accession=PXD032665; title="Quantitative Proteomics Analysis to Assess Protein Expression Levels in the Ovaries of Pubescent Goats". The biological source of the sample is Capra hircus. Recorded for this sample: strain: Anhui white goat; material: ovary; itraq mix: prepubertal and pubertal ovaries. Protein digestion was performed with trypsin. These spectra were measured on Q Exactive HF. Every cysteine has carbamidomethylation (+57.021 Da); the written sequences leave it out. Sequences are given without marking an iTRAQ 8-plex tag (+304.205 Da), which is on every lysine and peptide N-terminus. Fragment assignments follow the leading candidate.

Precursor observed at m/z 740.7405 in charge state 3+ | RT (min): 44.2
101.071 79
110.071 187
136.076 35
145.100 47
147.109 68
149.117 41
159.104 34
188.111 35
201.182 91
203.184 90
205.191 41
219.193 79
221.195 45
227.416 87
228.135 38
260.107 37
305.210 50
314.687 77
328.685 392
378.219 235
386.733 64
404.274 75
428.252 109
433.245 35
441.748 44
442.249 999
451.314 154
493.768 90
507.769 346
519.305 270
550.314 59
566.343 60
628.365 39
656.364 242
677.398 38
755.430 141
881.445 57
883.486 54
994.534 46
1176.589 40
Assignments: immonium Q (101.071); immonium H (110.071); int(VQ) (228.135); int(QM) (260.107); intact tag (305.210); b3 2+ (328.685); b4 2+ (378.219); b1 (404.274); b5-H2O 2+ (433.245); b5 2+ (442.249); y1 (451.314); b6 2+ (507.769); b2 (519.305); y2 (566.343); a3 (628.365); b3 (656.364); b4 (755.430); y5 (881.445); b5 (883.486); y6 (994.534)
Suggested sequence: VDHVQMIVLDEADK (confident, 99%)
Molecular formula: C83[13C]14H162N24[15N]2O30S
Calculated mass: 2219.2081 Da
Precursor mass error: -3.8 ppm
Matched intensity: 74%
Backbone bonds with an ion: 10 of 13
Residues whose order the peaks leave open: I7-V8, D10-A12